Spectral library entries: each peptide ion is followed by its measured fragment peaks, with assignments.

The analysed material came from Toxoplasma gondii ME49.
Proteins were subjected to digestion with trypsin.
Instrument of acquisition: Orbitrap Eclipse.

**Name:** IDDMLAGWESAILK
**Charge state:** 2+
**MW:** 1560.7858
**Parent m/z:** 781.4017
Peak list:
110.071;13
120.081;24
129.102;17 y1-H2O
136.076;13
147.113;14 y1
159.091;19 Imm-W
169.097;16
181.522;35
201.124;15 a2
204.134;10
214.118;20
229.118;14 b2
230.076;12
260.198;11 y2
344.146;71 b3
362.103;17 internal-DDM
373.285;11 y3
399.188;16
475.185;18 b4
546.223;12
602.260;11
646.321;14
660.393;13 y6
715.344;17
727.449;13
846.475;25 y7
903.496;90 y8
960.545;25
961.531;11
974.533;100 y9
1046.540;11
1059.618;10
1087.618;47 y10
1119.625;19
1175.596;36
1218.651;23 y11
1219.650;28 y11 M+1
1260.697;10
1333.678;16 y12
1448.710;21 y13
END
Certainty: 99%

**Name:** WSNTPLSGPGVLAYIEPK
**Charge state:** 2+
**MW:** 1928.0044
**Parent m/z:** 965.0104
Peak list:
120.080;12
130.065;7
147.112;8 y1
159.091;33 Imm-W
183.149;11
202.082;7 internal-SN
216.098;10 internal-NT
226.155;7 y2-H2O
227.102;7 internal-EP
244.165;38 y2
274.119;7 b2
298.174;10 internal-PLS
355.198;20 y3-H2O
370.149;8 b3-H2O
388.165;7 b3
427.171;6
454.168;9
471.197;8 b4-H2O
472.181;8 b4-NH3
489.210;12 b4
601.329;8
608.339;6
649.361;15 y5
720.394;13 y6
720.910;15 y14++
721.429;7
771.436;8 y15++
792.458;7
833.482;13 y7
989.573;8 y9
1041.579;9
1068.613;10 y10-H2O
1086.622;34 y10
1143.644;46 y11
1197.641;17
1230.675;49 y12
1343.752;13 y13
1422.800;7 y14-H2O
1440.812;100 y14
1541.848;9 y15
END
Certainty: 99%